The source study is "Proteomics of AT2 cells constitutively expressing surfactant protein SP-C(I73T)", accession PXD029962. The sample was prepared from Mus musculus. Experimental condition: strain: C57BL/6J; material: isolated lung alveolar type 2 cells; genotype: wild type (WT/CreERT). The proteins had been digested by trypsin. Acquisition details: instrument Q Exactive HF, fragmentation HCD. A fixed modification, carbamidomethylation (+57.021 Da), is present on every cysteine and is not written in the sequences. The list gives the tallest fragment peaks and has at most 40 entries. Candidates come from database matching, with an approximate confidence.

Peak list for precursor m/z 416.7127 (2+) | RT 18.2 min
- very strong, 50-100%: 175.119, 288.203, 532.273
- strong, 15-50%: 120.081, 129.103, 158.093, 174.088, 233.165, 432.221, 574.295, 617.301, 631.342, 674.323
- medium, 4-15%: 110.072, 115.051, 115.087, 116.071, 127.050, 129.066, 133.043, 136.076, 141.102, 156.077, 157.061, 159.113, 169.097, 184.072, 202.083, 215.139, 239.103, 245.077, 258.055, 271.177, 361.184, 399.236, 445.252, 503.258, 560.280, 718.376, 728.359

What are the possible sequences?
NSVDELR, 99%

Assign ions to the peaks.
175.119 [y1] | 532.273 [y4] | 288.203 [y2] | 631.342 [y5] | 158.093 [y1-NH3] | 174.088 [a2] | 399.236 [y3-H2O] | 718.376 [y6] | 271.177 [y2-NH3] | 202.083 [b2] | 245.077 [internal DE] | 184.072 [b2-H2O]

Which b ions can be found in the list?
b2.

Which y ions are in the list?
y1, y2, y4, y5 and y6.

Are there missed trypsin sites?
There are none.